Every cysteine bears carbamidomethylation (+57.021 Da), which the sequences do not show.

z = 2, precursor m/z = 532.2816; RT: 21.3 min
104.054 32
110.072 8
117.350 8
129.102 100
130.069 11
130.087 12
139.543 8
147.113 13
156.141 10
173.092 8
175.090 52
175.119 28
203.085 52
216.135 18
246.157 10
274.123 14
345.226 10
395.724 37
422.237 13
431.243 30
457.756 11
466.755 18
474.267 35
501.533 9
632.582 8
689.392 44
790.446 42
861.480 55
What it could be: {"MAATSKEVAR": "very high"}
Molecular formula: C43H78N14O15S
Monoisotopic mass: 1062.5492 Da
Error: -0.5 ppm
Share of listed intensity explained: 73%
Measured neutral mass: 1062.549 Da
Residues whose order the peaks leave open: S5-K6
Fragment matches:
104.054 32 Imm-M
110.072 8 n/a
117.350 8 n/a
129.102 100 n/a
130.069 11 n/a
130.087 12 n/a
139.543 8 n/a
147.113 13 n/a
156.141 10 n/a
173.092 8 AT internal
175.090 52 a2
175.119 28 y1
203.085 52 b2
216.135 18 SK internal
246.157 10 y2
274.123 14 b3
345.226 10 y3
395.724 37 y7^2
422.237 13 y8-H2O^2
431.243 30 y8^2
457.756 11 y9-H2O^2
466.755 18 y9^2
474.267 35 y4
501.533 9 n/a
632.582 8 n/a
689.392 44 y6
790.446 42 y7
861.480 55 y8

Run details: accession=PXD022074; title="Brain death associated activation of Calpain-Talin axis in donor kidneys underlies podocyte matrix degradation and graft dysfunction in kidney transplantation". Origin (species): Homo sapiens. The sample: run type: fraction series; material: kidney cortex biopsy, pooled; fraction: gel slice 04. Enzyme used for proteolysis: trypsin. Which instrument? Q Exactive HF.